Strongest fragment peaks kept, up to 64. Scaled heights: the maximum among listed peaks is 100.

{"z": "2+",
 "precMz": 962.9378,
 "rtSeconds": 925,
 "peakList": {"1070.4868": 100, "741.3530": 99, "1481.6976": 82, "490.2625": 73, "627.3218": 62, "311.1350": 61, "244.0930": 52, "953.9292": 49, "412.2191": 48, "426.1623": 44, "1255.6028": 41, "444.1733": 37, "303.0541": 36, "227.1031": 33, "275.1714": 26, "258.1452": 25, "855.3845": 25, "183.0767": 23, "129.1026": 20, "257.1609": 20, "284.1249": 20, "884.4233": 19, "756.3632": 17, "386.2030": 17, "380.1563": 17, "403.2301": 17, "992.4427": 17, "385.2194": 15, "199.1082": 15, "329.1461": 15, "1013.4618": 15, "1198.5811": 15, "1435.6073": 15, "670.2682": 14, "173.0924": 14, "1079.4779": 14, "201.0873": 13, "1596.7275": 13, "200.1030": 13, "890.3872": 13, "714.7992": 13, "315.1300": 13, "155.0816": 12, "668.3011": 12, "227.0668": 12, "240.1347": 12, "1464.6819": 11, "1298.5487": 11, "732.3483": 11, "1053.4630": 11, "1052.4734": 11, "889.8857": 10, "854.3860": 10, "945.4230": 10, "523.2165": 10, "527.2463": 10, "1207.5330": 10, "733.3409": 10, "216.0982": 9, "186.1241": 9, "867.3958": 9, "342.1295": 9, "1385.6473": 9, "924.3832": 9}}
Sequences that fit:
1. EAQDPEGKGEQEHSQQK (prob. 0.99)
From protein: Chromogranin-A (CHGA, P10645) | Organism: Homo sapiens | Observed mass: 1923.861 Da | Specificity: one end was not made by the enzyme
Labelled peaks: {"y1-H2O": 129.1026, "a2": 173.0924, "b2-H2O": 183.0767, "int GK": 186.1241, "int PE-CO": 199.1082, "int AQ": 200.1030, "b2": 201.0873, "int SQ": 216.0982, "int PE": 227.1031, "int QD": 244.0930, "y2-H2O": 257.1609, "y2-NH3": 258.1452, "y2": 275.1714, "int PEG": 284.1249, "b3-H2O": 311.1350, "int AQD": 315.1300, "b3": 329.1461, "int DPE": 342.1295, "y3-H2O": 385.2194, "y3-NH3": 386.2030, "y3": 403.2301, "int PEGK": 412.2191, "b4-H2O": 426.1623, "b4": 444.1733, "y4": 490.2625, "b5-H2O": 523.2165, "y5": 627.3218, "b6": 670.2682, "y13-H2O 2+": 732.3483, "y13 2+": 741.3530, "y6": 756.3632, "y15-NH3 2+": 854.3860, "b8": 855.3845, "y7-NH3": 867.3958, "y7": 884.4233, "b16 2+": 889.8857, "b16 2+ 13C": 890.3872, "parent-H2O 2+": 953.9292, "y8": 1013.4618, "y9-H2O": 1052.4734, "y9-NH3": 1053.4630, "y9": 1070.4868, "y10": 1198.5811, "y11": 1255.6028, "b12": 1298.5487, "b13": 1435.6073, "y13-NH3": 1464.6819, "y13": 1481.6976, "y14": 1596.7275}

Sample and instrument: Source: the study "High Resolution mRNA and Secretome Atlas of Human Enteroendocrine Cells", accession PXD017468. The sample comes from Homo sapiens. Human gut organoids were induced to form enteroendocrine cells by transient NEUROG3 expression to map the hormones and peptides these cells secrete. Conditioned media from forskolin-stimulated organoids were split by a 10 kDa filter, and the endogenous peptide filtrate was analysed by LC-MS. Ileal enteroendocrine organoid secretomes are compared with control organoids in triplicate. Sample conditions: material: organoid conditioned medium; treatment: forskolin; dose: 10 µM; time: 24 h secretion after 5 days differentiation; extract: 10 kDa filtrate, endogenous peptides. Proteins were digested with trypsin. Precursors were fragmented using HCD; instrument: Q Exactive HF.